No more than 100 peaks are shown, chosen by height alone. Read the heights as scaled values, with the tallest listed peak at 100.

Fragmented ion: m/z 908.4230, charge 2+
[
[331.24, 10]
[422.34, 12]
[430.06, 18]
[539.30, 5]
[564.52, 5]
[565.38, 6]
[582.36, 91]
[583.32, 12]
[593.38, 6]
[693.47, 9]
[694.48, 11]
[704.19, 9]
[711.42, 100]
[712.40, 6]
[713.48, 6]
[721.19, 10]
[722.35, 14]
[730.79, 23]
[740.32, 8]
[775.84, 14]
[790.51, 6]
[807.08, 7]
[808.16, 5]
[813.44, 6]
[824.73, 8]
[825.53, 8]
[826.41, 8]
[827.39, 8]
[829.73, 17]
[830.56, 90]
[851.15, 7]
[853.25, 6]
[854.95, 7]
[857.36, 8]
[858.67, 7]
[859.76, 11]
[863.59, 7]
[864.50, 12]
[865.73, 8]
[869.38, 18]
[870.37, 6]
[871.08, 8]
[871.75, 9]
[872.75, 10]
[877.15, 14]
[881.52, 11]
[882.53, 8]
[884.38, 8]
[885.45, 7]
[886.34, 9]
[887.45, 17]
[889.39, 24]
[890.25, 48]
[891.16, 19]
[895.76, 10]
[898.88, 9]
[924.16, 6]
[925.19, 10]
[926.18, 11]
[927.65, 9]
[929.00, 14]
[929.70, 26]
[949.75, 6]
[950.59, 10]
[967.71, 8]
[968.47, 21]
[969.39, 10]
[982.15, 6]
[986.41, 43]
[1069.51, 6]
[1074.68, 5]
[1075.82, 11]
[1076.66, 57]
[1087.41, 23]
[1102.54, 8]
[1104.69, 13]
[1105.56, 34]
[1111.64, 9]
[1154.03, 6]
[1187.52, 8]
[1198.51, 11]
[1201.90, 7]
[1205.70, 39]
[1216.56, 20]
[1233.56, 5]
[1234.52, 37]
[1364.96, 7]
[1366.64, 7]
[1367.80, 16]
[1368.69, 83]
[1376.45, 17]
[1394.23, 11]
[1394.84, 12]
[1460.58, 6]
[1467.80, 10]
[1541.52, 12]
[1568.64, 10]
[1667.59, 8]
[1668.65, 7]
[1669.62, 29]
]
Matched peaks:
830.56,y6
929.70,y7
1076.66,y8
1205.70,y9
1368.69,y10
1467.80,y11
1568.64,y12
740.32,b6
887.45,b7
986.41,b8
813.44,y6-NH3
331.24,b3-H2O
593.38,b5-H2O
722.35,b6-H2O
869.38,b7-H2O
968.47,b8-H2O
870.37,b7-H2O iso1
969.39,b8-H2O iso1
Suggested sequence: C[Carbamidomethyl]STVYEFVLEC[Carbamidomethyl]FQK[Label:13C(6)]
Reliability: 99%
Modifications: carbamidomethylation on C1, carbamidomethylation on C11 and a heavy SILAC label on K14
Calculated mass: 1814.8315 Da
Explained intensity: 30%
Bond coverage: 7 of 13
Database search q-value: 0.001
From protein: Long-chain-fatty-acid--CoA ligase 1 (FAA1, P30624)
Protein positions: 39-52
Order taken from the database: C1-S2, L9-K14

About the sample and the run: Source species: Saccharomyces cerevisiae. Sample conditions: material: mother cells; treatment: alpha-factor synchronization; time: one cell cycle after G1 release; fraction: fraction 5. Proteolysis was carried out with trypsin. Recorded on LTQ Orbitrap. The fragment scans are low resolution (about ±0.5 m/z).